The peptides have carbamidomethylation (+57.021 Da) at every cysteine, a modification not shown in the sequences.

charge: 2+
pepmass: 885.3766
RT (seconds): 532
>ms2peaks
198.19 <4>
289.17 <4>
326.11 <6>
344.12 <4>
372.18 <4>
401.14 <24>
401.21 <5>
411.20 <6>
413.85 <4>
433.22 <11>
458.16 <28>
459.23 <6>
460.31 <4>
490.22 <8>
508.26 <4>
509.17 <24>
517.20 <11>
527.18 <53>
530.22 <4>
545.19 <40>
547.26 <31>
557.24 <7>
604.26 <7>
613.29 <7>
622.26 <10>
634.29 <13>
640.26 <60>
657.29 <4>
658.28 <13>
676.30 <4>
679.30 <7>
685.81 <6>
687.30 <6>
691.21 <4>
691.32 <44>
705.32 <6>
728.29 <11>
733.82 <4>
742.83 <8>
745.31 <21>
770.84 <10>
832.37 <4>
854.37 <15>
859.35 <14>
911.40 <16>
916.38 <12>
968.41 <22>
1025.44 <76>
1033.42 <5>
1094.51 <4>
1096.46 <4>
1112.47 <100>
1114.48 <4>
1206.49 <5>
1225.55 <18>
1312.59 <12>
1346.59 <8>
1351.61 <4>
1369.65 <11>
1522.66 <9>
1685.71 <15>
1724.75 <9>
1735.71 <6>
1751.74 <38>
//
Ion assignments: 433.22 -> y5, 547.26 -> y7 +GG, 634.29 -> y8 +S, 691.32 -> y9 +G, 854.37 -> y10 +Y, 911.40 -> y11 +G, 968.41 -> y12 +G, 1025.44 -> y13 +G, 1112.47 -> y14 +S, 1225.55 -> y15 +I, 613.29 -> y15²⁺, 1312.59 -> y16 +S, 770.84 -> y20²⁺, 344.12 -> b5, 401.14 -> b6 +G, 458.16 -> b7 +G, 545.19 -> b8 +S, 658.28 -> b9 +I, 745.31 -> b10 +S, 859.35 -> b12 +GG, 916.38 -> b13 +G, 1351.61 -> y17-H2O, 676.30 -> y17-H2O²⁺, 733.82 -> y19-NH3²⁺, 1522.66 -> y20-H2O, 326.11 -> b5-H2O, 527.18 -> b8-H2O, 640.26 -> b9-H2O, 517.20 -> a8
Rank 1: (fo)-GGSGGGGSISGGGYGSGGGSGGR
Assignment confidence: 90%
Mods: formylation on the N-terminus
Theoretical neutral mass: 1768.7361 Da
Backbone bonds with an ion: 14 of 22
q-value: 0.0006
Protein: Keratin, type II cytoskeletal 2 epidermal (KRT2, P35908)
Location: 550-572
Species: Homo sapiens
Precursor neutral mass: 1768.739 Da

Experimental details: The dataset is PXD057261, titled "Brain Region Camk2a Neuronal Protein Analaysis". The analysed material came from Mus musculus. Sample details: extract: BONCAT-labelled protein enrichment (DBCO beads). Proteolytic enzyme: trypsin. Tandem mass spectra were obtained on timsTOF Pro.